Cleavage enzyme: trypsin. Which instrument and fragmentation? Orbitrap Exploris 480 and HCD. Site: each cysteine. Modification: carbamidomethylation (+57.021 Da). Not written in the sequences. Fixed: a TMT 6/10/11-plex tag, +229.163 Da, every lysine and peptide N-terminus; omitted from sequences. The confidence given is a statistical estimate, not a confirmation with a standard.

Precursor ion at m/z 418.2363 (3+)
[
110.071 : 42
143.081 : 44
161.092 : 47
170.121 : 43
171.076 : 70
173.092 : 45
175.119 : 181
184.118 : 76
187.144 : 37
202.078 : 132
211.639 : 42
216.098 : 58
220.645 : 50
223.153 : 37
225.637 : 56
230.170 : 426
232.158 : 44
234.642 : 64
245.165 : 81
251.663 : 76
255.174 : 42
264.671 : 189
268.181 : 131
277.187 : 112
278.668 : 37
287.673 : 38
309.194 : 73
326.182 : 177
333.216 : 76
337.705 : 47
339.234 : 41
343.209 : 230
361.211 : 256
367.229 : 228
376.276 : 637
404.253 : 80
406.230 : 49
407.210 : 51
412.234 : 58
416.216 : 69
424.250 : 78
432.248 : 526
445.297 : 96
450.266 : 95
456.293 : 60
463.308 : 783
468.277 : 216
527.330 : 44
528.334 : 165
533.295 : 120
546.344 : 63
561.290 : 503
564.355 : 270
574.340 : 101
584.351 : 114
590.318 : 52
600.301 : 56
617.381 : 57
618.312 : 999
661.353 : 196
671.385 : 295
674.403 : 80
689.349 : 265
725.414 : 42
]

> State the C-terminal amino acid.
Lysine, K.

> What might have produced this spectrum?
1. MAEGATSK, probability 99%

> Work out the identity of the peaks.
internal-AT = 173.092 | y2-H2O++ = 223.153 | intact tag = 230.170 | y2++ = 232.158 | y4-H2O++ = 309.194 | a1 = 333.216 | y5-H2O++ = 337.705 | b1 = 361.211 | y1 = 376.276 | a2 = 404.253 | parent-H2O+++ = 412.234 | b2 = 432.248 | y2-H2O = 445.297 | y2 = 463.308 | a3 = 533.295 | y3-H2O = 546.344 | b3 = 561.290 | y3 = 564.355 | a4 = 590.318 | b4-H2O = 600.301 | y4-H2O = 617.381 | b4 = 618.312 | a5 = 661.353 | y5-H2O = 674.403 | b5 = 689.349

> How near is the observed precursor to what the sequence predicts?
Expected m/z 418.2372; deviation -2.2 ppm.

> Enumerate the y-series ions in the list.
y1, y2 and y3.